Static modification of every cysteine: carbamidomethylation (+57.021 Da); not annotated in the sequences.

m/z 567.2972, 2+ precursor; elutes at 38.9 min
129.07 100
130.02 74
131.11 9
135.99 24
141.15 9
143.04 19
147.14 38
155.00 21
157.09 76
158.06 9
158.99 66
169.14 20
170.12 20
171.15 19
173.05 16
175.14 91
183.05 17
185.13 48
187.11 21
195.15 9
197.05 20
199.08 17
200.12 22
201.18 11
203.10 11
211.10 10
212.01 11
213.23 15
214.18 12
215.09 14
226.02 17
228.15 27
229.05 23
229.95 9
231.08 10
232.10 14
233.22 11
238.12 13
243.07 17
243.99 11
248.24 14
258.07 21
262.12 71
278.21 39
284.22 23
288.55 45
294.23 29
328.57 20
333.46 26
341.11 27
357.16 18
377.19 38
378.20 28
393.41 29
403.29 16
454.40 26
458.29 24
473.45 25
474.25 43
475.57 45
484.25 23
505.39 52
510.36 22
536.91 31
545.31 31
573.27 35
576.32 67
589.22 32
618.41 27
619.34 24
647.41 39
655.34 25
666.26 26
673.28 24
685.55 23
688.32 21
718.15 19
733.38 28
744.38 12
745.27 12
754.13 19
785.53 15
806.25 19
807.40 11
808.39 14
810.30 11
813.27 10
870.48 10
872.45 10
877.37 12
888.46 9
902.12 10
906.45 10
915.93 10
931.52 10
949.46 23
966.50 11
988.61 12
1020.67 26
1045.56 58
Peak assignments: 147.14 y1 | 278.21 y2 | 377.19 y3 | 618.41 y6 | 733.38 y7 | 949.46 y9 | 475.57 y9²⁺ | 185.13 b2 | 129.07 y1-H2O | 458.29 y4-H2O | 157.09 a2
Assignment: LADTDAAVVMK
Assignment confidence: 90%
Modified residues: none | Formula: C48H84N12O17S | Matched intensity: 20% | Bonds covered: 6 of 10 | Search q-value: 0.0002 | Source protein: Cobalamin biosynthesis protein cobIJ (MSMEG_3873, A0QZ26) | Position in protein: 175-185 | Taxon: Mycolicibacterium smegmatis | Observed mass: 1132.580 Da

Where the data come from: Sample species: Mycolicibacterium smegmatis. The sample: material: whole cells; medium: Middlebrook 7H9; time: mid-exponential phase (OD600 0.8); genotype: nagA deletion mutant. Protease used: trypsin. Instrument for these spectra: Orbitrap Fusion. Fragment tolerance: 0.5 m/z.